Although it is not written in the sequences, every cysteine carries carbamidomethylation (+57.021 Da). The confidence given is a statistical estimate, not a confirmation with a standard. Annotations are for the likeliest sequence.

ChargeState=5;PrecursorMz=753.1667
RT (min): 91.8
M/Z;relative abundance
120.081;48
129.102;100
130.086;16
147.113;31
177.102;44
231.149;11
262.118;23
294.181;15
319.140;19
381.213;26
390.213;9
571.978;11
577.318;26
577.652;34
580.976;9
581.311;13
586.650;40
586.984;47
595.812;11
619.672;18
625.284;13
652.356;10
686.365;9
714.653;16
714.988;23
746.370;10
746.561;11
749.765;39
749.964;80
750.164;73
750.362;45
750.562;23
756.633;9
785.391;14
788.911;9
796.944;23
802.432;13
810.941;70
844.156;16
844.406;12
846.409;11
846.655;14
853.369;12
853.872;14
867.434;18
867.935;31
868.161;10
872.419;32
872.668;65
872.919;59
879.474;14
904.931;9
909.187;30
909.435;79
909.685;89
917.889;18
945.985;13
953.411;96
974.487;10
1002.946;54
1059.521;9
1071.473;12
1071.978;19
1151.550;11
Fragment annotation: y1 = 147.11 | y2 = 294.18 | y3 = 381.21 | y5 = 625.28 | y14 2+ = 853.37 | y15 2+ = 917.89 | y16 2+ = 953.41 | y17 2+ = 1002.95 | y18 2+ = 1071.47 | y18 3+ = 714.65 | b3 = 390.21 | b10 2+ = 595.81 | b11 2+ = 652.36 | b14 2+ = 810.94 | b15 2+ = 879.47 | b15 3+ = 586.65 | b16 3+ = 619.67 | b18 3+ = 686.37 | y1-H2O = 129.10 | y1-NH3 = 130.09 | b14-NH3 2+ = 802.43 | prec-NH3 5+ = 749.77 | imm F = 120.08 | b15 3+ M+1 = 586.98 | y18 3+ M+1 = 714.99 | prec-NH3 5+ M+1 = 749.96 | prec-NH3 5+ M+2 = 750.16 | prec-NH3 5+ M+3 = 750.36 | y14 2+ M+1 = 853.87 | y18 2+ M+1 = 1071.98
Best candidate: KFNAEVHRAHIFGLHVAEYMRSLEADDEDSFK (probable)
Elemental formula: C167H249N47O51S | Theoretical neutral mass: 3760.8056 Da | Matched intensity: 55% | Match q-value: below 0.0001 | Protein match: Large ribosomal subunit protein uL18 (LOC113492511, A0A7E5VBX4) | Position in protein: 189-220 | Taxon: Trichoplusia ni | Measured neutral mass: 3760.797 Da

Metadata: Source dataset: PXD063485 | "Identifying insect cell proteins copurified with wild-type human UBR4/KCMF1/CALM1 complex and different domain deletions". Sample: Trichoplusia ni. Recorded for this sample: strain: High Five cells; material: purified recombinant human UBR4/KCMF1/CALM1 complex with copurified insect proteins; extract: HisTrap affinity and size-exclusion purification. Protein digestion was performed with trypsin. Spectra were recorded on Orbitrap Exploris 480 using HCD fragmentation.